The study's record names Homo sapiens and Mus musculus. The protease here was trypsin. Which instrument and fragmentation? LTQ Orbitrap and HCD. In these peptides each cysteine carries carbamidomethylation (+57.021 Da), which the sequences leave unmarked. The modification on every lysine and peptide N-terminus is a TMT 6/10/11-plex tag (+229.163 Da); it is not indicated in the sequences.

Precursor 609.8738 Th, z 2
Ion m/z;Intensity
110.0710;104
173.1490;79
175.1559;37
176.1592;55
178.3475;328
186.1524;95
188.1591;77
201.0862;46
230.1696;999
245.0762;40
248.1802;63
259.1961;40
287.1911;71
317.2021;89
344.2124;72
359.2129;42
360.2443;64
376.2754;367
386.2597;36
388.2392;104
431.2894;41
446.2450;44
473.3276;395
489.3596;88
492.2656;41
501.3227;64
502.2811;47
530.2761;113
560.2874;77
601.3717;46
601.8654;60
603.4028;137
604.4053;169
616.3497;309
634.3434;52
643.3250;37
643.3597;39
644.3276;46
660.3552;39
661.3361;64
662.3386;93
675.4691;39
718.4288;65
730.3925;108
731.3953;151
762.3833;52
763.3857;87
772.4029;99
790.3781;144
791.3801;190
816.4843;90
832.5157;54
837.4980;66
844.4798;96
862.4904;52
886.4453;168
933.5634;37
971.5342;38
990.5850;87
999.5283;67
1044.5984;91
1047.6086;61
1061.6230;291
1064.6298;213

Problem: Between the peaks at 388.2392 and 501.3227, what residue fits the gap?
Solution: The peaks are 113.0835 apart, matching leucine or isoleucine (L/I) with residue mass 113.0841.

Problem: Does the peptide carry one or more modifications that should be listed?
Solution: No, none.

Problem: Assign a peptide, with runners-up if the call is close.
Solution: GTLDNLK
Confidence: 98%

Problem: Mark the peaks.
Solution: whole tag = 230.1696; a1 = 259.1961; b1 = 287.1911; a2 = 360.2443; y1 = 376.2754; b2 = 388.2392; a3 = 473.3276; y2 = 489.3596; b3 = 501.3227; y3 = 603.4028; b4 = 616.3497; y4 = 718.4288; b5 = 730.3925
Likely co-fragmented peptide: NGELENIKPK (3+, m/z 610.37): b3 = 530.2761; b4 = 643.3597; b5 = 772.4029; b6 = 886.4453; b7 = 999.5283